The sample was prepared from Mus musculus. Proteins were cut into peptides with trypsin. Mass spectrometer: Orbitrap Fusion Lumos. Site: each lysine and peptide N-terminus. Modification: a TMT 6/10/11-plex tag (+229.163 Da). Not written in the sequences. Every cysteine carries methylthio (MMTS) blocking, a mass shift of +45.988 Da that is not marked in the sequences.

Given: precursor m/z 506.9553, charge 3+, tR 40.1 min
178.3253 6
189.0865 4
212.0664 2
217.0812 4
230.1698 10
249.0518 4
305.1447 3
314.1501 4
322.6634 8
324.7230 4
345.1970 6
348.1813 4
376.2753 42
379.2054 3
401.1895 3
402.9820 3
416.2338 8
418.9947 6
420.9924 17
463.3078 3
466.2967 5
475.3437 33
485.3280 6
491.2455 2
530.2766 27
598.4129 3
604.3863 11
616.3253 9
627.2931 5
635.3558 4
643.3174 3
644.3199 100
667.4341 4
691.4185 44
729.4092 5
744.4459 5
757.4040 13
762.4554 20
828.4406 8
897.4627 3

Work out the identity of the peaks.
{"376.2753": "y1 +K", "475.3437": "y2 +V", "604.3863": "y3 +E", "691.4185": "y4 +S", "762.4554": "y5 +A", "345.1970": "b1 +D", "416.2338": "b2 +A", "530.2766": "b3 +N", "644.3199": "b4 +N", "757.4040": "b5 +L", "828.4406": "b6 +A", "744.4459": "y5-H2O", "627.2931": "b4-NH3", "897.4627": "b7-H2O", "616.3253": "a4", "729.4092": "a5", "189.0865": "internal-SE-CO", "217.0812": "internal-SE", "230.1698": "intact tag"}

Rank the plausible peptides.
DANNLASEVK
Conf.: 0.99

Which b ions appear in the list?
b1, b2, b3, b4, b5 and b6.

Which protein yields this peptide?
Nebulin (Neb, A0A571BF58), residues 6581 to 6590; it is shared, with other genes numbering 1.

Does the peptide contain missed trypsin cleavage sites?
The peptide contains none.